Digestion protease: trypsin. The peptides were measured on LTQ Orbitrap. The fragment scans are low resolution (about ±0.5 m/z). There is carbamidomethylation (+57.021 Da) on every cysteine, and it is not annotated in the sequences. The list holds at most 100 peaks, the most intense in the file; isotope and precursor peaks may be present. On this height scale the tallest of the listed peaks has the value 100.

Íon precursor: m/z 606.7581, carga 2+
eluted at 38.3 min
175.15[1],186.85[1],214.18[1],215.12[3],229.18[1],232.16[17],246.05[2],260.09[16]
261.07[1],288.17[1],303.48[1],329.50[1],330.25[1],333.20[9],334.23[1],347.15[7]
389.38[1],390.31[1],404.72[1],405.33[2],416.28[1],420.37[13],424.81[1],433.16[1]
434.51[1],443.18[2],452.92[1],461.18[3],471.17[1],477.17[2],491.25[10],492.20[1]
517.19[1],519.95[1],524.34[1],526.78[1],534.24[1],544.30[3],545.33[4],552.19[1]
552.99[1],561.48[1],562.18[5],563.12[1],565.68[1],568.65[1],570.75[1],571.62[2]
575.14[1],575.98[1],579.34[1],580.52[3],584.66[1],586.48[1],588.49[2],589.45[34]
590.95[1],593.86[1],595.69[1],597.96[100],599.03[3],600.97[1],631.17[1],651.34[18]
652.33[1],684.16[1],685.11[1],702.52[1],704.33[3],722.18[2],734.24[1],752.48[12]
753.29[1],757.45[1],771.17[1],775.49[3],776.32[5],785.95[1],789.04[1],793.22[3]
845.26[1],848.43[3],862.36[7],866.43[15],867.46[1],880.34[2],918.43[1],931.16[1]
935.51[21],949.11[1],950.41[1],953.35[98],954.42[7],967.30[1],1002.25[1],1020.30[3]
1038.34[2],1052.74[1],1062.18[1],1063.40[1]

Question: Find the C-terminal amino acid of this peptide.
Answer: R (arginine).

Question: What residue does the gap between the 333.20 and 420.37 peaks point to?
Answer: The two peaks differ by 87.17; this matches serine (S), residue mass 87.03.

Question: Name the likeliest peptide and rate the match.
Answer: CVSNTCASSAR (confidence 99%)

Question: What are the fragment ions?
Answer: 232.16 a2+, 260.09 b2+, 333.20 y3+, 347.15 b3+, 420.37 y4+, 461.18 b4+, 477.17 y9++, 491.25 y5+, 492.20 y5+ M+1, 544.30 b5-H2O+, 545.33 b5-NH3+, 562.18 b5+, 563.12 b5+ M+1, 597.96 precursor-H2O++, 651.34 y6+, 652.33 y6+ M+1, 704.33 b6-H2O+, 752.48 y7+, 753.29 y7+ M+1, 776.32 b7-NH3+, 793.22 b7+, 848.43 y8-H2O+, 862.36 b8-H2O+, 866.43 y8+, 867.46 y8+ M+1, 880.34 b8+, 935.51 y9-H2O+, 953.35 y9+, 954.42 y9+ M+1, 1020.30 b10-H2O+, 1038.34 b10+

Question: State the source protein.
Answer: Uncharacterized protein (NCL1_37702, A0A8X6WEQ1), residues 164 to 174.

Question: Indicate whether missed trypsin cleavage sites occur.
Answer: None present.

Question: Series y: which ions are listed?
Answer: y3, y4, y5, y6, y7, y8 and y9.